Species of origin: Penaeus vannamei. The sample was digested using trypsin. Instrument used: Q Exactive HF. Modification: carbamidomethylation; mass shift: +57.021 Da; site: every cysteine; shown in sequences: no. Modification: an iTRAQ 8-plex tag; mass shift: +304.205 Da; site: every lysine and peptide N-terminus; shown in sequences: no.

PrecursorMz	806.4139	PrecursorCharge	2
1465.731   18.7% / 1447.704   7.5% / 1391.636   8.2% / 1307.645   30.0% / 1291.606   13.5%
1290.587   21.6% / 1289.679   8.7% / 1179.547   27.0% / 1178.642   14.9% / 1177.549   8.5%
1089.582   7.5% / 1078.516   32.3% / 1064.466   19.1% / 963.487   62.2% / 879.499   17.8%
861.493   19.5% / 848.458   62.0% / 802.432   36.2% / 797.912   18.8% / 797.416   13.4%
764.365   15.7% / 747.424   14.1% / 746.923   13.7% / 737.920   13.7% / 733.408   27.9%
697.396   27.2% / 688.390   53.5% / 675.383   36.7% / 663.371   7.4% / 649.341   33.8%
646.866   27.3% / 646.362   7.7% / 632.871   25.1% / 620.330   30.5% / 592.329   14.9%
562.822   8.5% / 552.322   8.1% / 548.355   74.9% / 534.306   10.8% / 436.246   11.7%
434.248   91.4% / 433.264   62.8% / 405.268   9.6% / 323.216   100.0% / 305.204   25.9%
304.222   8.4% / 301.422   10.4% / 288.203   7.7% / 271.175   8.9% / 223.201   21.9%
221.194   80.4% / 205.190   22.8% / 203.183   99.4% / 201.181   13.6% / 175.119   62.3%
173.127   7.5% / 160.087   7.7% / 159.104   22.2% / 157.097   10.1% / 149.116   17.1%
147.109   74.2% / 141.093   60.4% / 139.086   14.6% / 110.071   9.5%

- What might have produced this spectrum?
  - QTN[+0.9840]DGQDLFIR [99%]

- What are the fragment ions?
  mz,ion
175.119,y1+
271.175,y2-NH3+
288.203,y2+
405.268,a1+
433.264,b1+
534.306,b2+
548.355,y4+
646.362,y5-NH3+
649.341,b3+
663.371,y5+
764.365,b4+
797.416,prec-H2O++
797.912,prec-NH3++
848.458,y7+
963.487,y8+
1064.466,b7+
1078.516,y9+
1177.549,b8+
1179.547,y10+

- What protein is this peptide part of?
  Alpha-amylase (A0A076L7X4), residues 541 to 551; number of other genes with the same peptide: 2.

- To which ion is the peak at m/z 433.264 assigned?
  m/z 433.264 is due to b1+, that is, the first residue (Q), charge 1+.

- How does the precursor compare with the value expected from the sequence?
  Calculated m/z 806.4176 implies an error of -4.6 ppm.